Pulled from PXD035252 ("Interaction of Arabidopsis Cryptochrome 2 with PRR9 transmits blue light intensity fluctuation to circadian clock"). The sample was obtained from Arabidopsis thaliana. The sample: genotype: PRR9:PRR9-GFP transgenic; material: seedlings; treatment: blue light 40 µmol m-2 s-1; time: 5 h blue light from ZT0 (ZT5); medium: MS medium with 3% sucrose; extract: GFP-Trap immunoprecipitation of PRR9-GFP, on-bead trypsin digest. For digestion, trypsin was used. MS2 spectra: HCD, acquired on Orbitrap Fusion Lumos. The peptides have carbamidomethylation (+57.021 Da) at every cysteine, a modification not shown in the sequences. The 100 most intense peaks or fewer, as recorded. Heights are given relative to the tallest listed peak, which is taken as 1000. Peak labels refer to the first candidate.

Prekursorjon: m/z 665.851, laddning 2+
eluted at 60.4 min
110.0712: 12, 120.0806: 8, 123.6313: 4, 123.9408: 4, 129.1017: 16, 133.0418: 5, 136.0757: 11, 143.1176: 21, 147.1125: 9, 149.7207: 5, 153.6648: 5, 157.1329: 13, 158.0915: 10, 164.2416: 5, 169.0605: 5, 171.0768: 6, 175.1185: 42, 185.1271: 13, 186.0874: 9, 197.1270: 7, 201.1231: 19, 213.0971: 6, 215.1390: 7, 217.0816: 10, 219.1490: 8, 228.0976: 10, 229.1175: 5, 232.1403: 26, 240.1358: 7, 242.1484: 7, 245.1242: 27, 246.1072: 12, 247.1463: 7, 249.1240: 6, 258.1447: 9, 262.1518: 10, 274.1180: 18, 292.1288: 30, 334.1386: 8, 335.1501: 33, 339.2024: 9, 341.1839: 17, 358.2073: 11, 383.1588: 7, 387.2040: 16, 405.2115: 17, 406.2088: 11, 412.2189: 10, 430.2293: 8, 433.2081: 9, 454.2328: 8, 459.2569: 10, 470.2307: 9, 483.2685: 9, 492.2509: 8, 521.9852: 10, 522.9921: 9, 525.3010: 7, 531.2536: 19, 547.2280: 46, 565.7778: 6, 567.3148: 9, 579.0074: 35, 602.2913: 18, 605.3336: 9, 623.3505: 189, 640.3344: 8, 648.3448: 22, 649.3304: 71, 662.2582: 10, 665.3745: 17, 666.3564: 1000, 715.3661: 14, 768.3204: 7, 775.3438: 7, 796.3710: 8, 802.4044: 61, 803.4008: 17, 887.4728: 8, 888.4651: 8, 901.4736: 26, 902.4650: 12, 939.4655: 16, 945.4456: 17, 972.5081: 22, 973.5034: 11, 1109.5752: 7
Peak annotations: 158.09 (y(1)-NH3), 175.12 (y(1)), 228.10 (b(3)-H2O), 232.14 (y(2)), 240.14 (int GSL-H2O), 246.11 (b(3)), 258.14 (int GSL), 341.18 (b(4)-H2O), 412.22 (b(5)-H2O), 430.23 (b(5)), 531.25 (y(5)), 602.29 (y(6)), 715.37 (y(7)), 802.40 (y(8)), 803.40 (y(8) iso1), 887.47 (b(10)), 901.47 (y(9)), 972.51 (y(10)), 973.50 (y(10) iso1)
Proposed sequence: TGSLAVSLASPDGR
Confidence: near certain, 99%
Share of listed intensity explained: 15%; Backbone bonds with an ion: 10 of 13; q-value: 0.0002; Precursor neutral mass: 1329.687 Da
Likely co-fragmented peptide: IGRPTDNGQIGIIDPDCR, 3+, precursor 666.34. Ions: 335.15 (y(2)), 547.23 (y(4)), 662.26 (y(5)), 775.34 (y(6)), 939.47 (b(9)), 945.45 (y(8)), 1109.58 (b(11))